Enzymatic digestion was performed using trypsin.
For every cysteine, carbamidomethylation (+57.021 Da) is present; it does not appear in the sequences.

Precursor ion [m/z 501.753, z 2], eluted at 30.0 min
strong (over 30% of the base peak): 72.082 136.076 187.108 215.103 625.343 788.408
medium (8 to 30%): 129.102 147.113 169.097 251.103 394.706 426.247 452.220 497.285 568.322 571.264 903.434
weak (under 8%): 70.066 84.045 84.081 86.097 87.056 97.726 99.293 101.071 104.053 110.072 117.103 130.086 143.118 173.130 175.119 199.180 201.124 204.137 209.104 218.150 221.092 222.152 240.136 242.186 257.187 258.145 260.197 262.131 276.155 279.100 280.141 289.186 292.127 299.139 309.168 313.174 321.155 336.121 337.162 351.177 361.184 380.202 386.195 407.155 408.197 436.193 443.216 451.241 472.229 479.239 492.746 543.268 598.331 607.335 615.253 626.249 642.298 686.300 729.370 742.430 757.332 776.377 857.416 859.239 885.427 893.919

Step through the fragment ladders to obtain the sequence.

Given a precursor m/z of 501.753 and a charge of 2+, the neutral mass equals 1001.491 Da.

y series, C-terminal end first, starting from the mass of water plus a proton (19.018):
y1 147.113: +128.095 = K
y2 218.150: +71.037 = A
y3 289.186: +71.036 = A
y4 426.247: +137.061 = H
y5 497.285: +71.038 = A
y6 568.322: +71.037 = A
y7 625.343: +57.021 = G
y8 788.408: +163.065 = Y
y9 903.434: +115.026 = D
Delta (MH+ - last y): 99.06 = V

The matching sequence is VDYGAAHAAK, which has a calculated mass of 1001.493 Da.

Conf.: very high, 99%
Identified fragments: 72.082 -> immonium V | 84.081 -> immonium K-NH3 | 110.072 -> immonium H | 129.102 -> y1-H2O | 130.086 -> y1-NH3 | 136.076 -> immonium Y | 147.113 -> y1 | 187.108 -> a2 | 201.124 -> y2-NH3 | 209.104 -> int AH | 215.103 -> b2 | 218.150 -> y2 | 221.092 -> int YG | 251.103 -> int DY-CO | 279.100 -> int DY | 280.141 -> int AAH | 289.186 -> y3 | 313.174 -> y7++ | 336.121 -> int DYG | 337.162 -> int GAAH | 351.177 -> int AAHA | 386.195 -> y8-NH3++ | 394.706 -> y8++ | 407.155 -> int DYGA | 426.247 -> y4 | 443.216 -> y9-H2O++ | 452.220 -> y9++ | 492.746 -> parent-H2O++ | 497.285 -> y5 | 568.322 -> y6 | 625.343 -> y7 | 788.408 -> y8 | 885.427 -> y9-H2O | 903.434 -> y9